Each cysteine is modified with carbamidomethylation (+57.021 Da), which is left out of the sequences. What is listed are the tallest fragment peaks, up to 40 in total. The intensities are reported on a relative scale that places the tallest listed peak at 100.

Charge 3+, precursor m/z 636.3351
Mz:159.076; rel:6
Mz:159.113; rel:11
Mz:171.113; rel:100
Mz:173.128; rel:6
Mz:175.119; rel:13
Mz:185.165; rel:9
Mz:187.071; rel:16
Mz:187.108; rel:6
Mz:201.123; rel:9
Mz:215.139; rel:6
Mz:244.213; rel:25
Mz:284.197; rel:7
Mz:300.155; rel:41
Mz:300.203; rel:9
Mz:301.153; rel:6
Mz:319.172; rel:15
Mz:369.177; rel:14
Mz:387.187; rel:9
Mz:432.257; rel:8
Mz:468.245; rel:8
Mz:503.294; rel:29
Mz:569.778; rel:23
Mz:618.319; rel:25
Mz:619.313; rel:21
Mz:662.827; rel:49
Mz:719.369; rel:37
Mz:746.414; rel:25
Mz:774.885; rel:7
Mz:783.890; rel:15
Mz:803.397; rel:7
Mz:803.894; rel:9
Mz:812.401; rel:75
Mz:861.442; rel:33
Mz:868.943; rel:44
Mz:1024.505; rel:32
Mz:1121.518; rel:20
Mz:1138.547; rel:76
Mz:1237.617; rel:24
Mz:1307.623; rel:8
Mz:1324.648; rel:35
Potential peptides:
1. AVLGELSVNYDKDALGSR	99%
Modified residues: none
Calculated monoisotopic mass: 1905.9796 Da
Share of listed intensity explained: 92%
Bonds covered: 15 of 17
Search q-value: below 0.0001
Source protein: Clathrin-adaptor medium chain, putative (EHI_099240, A0A8U0WPK8)
Protein positions: 152-169
Neutral mass: 1905.983 Da
Stretches of unproven order: A1-V2, G16-S17
Annotation: 159.08 int. GE-CO; 159.11 int. SV-CO; 171.11 b2+; 173.13 int. LS-CO; 175.12 y1+; 187.07 int. GE; 187.11 int. SV; 201.12 int. LS; 284.20 b3+; 300.16 int. LGE; 301.15 y6-NH3++; 319.17 y3+; 387.19 int. GELS; 432.26 y4+; 503.29 y5+; 569.78 y10++; 618.32 y6+; 619.31 y11++; 662.83 y12++; 719.37 y13++; 746.41 y7+; 774.89 y14-H2O++; 783.89 y14++; 803.40 y15-H2O++; 803.89 y15-NH3++; 812.40 y15++; 861.44 y8+; 868.94 y16++; 1024.51 y9+; 1121.52 y10-NH3+; 1138.55 y10+; 1237.62 y11+; 1307.62 y12-NH3+; 1324.65 y12+

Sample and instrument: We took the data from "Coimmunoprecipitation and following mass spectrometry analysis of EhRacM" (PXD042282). Source organism: Entamoeba histolytica HM-1:IMSS. Conditions of this sample: strain: HM-1:IMSS; material: trophozoites; genotype: empty vector (pEhEx-HA mock); treatment: DSP crosslinking; medium: BIS medium; extract: anti-HA co-immunoprecipitation eluate. The proteins had been digested by trypsin. Instrument = Orbitrap Fusion Lumos.